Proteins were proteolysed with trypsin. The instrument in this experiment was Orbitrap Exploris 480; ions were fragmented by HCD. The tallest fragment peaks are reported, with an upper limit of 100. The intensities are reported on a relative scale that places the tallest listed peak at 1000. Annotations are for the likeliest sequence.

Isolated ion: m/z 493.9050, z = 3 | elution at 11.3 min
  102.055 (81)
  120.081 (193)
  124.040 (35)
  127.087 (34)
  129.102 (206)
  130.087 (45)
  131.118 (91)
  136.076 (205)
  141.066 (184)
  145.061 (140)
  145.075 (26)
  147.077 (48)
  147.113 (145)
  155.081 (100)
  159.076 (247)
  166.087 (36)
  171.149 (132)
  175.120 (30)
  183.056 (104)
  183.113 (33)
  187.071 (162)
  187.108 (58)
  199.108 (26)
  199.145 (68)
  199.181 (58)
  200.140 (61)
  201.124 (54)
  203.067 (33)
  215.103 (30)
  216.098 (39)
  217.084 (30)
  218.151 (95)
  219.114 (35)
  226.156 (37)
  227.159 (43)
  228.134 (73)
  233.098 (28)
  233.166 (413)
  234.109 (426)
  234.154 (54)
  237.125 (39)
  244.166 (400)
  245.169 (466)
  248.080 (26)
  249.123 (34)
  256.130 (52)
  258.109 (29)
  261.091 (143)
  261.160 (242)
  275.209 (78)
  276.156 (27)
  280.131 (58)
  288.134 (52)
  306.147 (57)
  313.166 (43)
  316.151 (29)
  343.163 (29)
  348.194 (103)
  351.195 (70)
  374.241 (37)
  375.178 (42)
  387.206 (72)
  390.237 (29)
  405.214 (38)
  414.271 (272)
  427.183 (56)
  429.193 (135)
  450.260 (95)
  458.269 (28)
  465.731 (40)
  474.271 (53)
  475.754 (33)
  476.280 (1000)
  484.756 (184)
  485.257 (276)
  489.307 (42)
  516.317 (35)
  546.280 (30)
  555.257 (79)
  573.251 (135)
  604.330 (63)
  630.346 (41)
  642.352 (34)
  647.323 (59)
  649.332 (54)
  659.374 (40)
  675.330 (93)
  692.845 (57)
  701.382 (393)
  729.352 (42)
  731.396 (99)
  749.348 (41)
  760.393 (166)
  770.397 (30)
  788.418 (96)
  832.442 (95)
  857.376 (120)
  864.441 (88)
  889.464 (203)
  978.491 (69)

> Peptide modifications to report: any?
No.

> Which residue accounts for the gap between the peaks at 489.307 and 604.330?
It works out to 115.023, which fits aspartate (D) (residue mass 115.027).

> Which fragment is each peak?
102.06 = immonium E; 129.10 = y(1)-H2O; 130.09 = y(1)-NH3; 136.08 = immonium Y; 147.11 = y(1); 159.08 = a(2); 187.07 = b(2); 187.11 = y(3)-NH3++; 275.21 = y(2); 351.20 = y(6)++; 390.24 = y(3); 489.31 = y(4); 604.33 = y(5); 647.32 = y(11)++; 701.38 = y(6); 864.44 = y(7); 978.49 = y(8)

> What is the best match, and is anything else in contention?
- GESDLNYPDVDKK (0.99)